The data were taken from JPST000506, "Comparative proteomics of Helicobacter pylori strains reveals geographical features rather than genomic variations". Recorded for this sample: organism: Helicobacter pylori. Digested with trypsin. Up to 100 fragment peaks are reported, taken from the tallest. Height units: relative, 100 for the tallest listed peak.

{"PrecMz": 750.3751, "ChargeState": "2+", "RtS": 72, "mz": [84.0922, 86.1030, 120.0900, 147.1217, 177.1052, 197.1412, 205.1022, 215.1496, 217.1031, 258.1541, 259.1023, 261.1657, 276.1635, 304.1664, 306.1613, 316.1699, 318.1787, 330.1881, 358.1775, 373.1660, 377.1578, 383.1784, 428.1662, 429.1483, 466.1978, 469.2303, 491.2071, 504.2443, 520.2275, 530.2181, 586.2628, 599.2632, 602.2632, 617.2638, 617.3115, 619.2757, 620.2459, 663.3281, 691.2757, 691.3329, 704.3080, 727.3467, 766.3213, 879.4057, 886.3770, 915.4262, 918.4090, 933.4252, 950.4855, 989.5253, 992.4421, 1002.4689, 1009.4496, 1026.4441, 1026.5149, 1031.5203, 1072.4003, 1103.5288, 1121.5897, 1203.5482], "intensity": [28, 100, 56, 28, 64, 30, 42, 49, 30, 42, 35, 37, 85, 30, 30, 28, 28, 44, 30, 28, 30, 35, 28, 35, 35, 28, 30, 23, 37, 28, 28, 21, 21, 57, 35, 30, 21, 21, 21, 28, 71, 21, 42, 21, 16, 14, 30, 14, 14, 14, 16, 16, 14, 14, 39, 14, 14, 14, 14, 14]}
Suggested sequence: GFLGVFLFDNNEK
Confidence: fairly confident
Modified residues: none | Theoretical neutral mass: 1498.7456 Da | Backbone bonds with an ion: 5 of 12
Matched peaks:
| m/z | ion |
|---|---|
| 177.1052 | a2 |
| 318.1787 | b3 |
| 373.1660 | y3-NH3 |
| 504.2443 | y4 |
| 619.2757 | y5 |
| 766.3213 | y6 |
| 879.4057 | y7 |
| 1009.4496 | y8-NH3 |